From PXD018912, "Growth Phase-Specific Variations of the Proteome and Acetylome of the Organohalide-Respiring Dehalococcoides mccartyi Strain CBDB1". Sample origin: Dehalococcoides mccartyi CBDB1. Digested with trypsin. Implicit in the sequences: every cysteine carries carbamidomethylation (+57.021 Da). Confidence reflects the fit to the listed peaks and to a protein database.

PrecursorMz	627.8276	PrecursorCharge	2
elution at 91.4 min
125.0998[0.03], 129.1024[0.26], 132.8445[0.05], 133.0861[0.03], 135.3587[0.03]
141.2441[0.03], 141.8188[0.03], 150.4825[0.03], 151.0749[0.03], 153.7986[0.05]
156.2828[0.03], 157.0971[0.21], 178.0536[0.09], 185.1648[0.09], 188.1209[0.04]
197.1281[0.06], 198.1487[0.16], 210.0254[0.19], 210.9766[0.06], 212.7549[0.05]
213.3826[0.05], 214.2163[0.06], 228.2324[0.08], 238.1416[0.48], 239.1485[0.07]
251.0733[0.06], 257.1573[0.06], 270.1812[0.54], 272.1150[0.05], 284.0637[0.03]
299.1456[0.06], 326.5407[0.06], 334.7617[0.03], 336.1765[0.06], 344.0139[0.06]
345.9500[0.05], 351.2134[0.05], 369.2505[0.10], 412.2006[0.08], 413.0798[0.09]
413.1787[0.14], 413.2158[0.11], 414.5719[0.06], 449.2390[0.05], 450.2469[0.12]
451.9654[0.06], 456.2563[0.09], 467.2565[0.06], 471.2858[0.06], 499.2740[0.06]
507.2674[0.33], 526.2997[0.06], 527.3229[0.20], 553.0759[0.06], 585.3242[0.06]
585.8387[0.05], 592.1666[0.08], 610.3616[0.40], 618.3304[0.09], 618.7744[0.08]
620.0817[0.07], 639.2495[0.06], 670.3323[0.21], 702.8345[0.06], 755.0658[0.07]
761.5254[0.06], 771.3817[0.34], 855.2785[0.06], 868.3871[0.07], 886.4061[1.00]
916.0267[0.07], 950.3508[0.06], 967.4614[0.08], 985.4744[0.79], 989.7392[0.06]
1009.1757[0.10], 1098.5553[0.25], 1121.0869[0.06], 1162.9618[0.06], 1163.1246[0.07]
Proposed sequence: (carb)-ILVDTYGGFAR (80%); else anything else (20%)
Observed mass: 1253.641 Da
Explained peaks:
ion	m/z
y8+	886.4061
y9+	985.4744
b2+	270.1812
y7+	771.3817
y5+	507.2674
a1+	129.1024
y10+	1098.5553
y6+	670.3323
b1+	157.0971
y4+	450.2469
b3+	369.2505
y9-H2O+	967.4614
y8-H2O+	868.3871
b5+	585.3242